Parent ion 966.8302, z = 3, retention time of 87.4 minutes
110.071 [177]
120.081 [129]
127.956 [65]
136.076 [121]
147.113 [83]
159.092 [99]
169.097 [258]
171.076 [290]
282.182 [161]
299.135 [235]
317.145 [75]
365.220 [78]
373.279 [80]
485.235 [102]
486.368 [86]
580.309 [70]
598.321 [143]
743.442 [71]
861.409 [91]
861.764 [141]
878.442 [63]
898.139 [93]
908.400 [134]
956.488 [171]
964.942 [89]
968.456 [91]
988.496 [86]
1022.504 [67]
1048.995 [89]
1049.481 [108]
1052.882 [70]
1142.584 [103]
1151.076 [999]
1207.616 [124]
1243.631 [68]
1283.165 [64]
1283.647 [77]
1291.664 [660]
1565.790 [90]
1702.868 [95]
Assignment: STQPALPEVSSVHSQQMDDLFDILIK (fairly confident)
PTMs: none
Chemical formula: C127H204N32O43S
Precursor mass error: +7.1 ppm
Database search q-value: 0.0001
From protein: Myocardin-related transcription factor B (Mrtfb, P59759)
Species: Mus musculus
Measured neutral mass: 2897.469 Da
Residues the ladder does not order: S1-Q3, P4-A5, P7-V9, S10-V12, S14-D22
Fragment ions:
| m/z | ion |
|---|---|
| 110.071 | immonium H |
| 120.081 | immonium F |
| 147.113 | y1 |
| 169.097 | int. PA |
| 171.076 | b2-18 |
| 282.182 | int. PAL |
| 299.135 | b3-18 |
| 317.145 | b3 |
| 373.279 | y3 |
| 485.235 | b5 |
| 486.368 | y4 |
| 580.309 | b6-18 |
| 598.321 | b6 |
| 988.496 | y17(2+) |
| 1151.076 | y20(2+) |
| 1207.616 | y21(2+) |
| 1283.165 | y23-17(2+) |
| 1291.664 | y23(2+) |
| 1565.790 | y13 |
| 1702.868 | y14 |

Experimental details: Sample organism: Mus musculus. Recorded for this sample: material: primary myoblasts; genotype: floxed control (Tnf flox); time: 2 days differentiation; extract: cytoplasmic protein fraction. Proteins were subjected to digestion with trypsin. Recorded with HCD fragmentation (instrument: Orbitrap Exploris 480).